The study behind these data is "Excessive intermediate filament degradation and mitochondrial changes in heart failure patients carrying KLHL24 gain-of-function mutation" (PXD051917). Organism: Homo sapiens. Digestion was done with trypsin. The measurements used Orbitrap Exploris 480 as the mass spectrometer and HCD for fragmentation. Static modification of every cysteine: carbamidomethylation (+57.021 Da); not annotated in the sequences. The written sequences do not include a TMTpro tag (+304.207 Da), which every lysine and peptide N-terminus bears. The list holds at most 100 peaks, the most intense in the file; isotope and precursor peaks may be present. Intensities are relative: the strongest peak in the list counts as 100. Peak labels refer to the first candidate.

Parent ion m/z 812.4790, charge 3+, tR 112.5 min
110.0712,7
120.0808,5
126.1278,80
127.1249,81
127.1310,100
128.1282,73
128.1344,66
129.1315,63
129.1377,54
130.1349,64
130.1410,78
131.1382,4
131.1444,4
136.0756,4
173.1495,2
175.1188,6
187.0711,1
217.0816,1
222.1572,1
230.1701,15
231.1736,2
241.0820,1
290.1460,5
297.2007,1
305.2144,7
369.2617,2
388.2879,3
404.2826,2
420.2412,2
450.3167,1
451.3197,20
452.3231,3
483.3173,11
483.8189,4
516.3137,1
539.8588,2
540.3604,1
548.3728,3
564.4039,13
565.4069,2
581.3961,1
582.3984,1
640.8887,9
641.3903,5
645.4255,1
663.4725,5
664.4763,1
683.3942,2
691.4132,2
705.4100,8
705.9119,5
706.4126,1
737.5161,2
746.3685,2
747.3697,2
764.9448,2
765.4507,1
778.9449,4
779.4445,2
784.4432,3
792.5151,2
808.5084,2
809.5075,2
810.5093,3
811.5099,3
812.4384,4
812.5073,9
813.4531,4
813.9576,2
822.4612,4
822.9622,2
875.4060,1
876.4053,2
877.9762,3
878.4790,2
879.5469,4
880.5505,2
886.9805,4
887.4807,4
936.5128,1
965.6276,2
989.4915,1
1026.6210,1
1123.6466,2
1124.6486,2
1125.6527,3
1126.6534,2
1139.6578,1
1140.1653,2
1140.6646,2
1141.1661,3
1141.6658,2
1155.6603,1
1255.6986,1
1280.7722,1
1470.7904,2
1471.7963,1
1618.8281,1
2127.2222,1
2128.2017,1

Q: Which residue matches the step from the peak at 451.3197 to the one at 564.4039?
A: The interval measures 113.0842 and matches leucine or isoleucine (L/I), residue mass 113.0841.

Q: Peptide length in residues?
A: The peptide is 13 residues long.

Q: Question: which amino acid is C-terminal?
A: K = lysine.

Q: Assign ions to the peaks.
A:
y1 451.3197
y2 564.4039
y3 663.4725
y4 792.5151
y5 879.5469
y6 1026.6210
y7 1155.6603
y10 1470.7904
b1 737.5161
b1^2 369.2617
b3 965.6276
b3^2 483.3173
b4^2 539.8588
b6 1280.7722
b6^2 640.8887
b7^2 705.4100
b8^2 778.9449
b9^2 822.4612
b10^2 886.9805
b11^2 936.5128
b10-H2O^2 877.9762
internal SE 217.0816
F immonium 120.0808
tag ion 305.2144
reporter 126.1278
reporter 127.1249
reporter 127.1310
reporter 128.1282
reporter 128.1344
reporter 129.1315
reporter 129.1377
reporter 130.1349
reporter 130.1410
reporter 131.1382
reporter 131.1444
y1 M+1 452.3231
b3^2 M+1 483.8189
b4^2 M+1 540.3604
y2 M+1 565.4069
b6^2 M+1 641.3903
y3 M+1 664.4763
b7^2 M+1 705.9119
b7^2 M+2 706.4126
b8^2 M+1 779.4445
b9^2 M+1 822.9622
b10-H2O^2 M+1 878.4790
y5 M+1 880.5505
b10^2 M+1 887.4807
y10 M+1 1471.7963

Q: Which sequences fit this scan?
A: KLDISDEFSEVIK [99%]

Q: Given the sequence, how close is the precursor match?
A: +0.4 ppm, based on a calculated m/z of 812.4786.

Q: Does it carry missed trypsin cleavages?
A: The peptide has 1, after K1.

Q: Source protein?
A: EH domain-containing protein 3 (EHD3, Q9NZN3), residues 193 to 205; number of other genes with the same peptide: 1.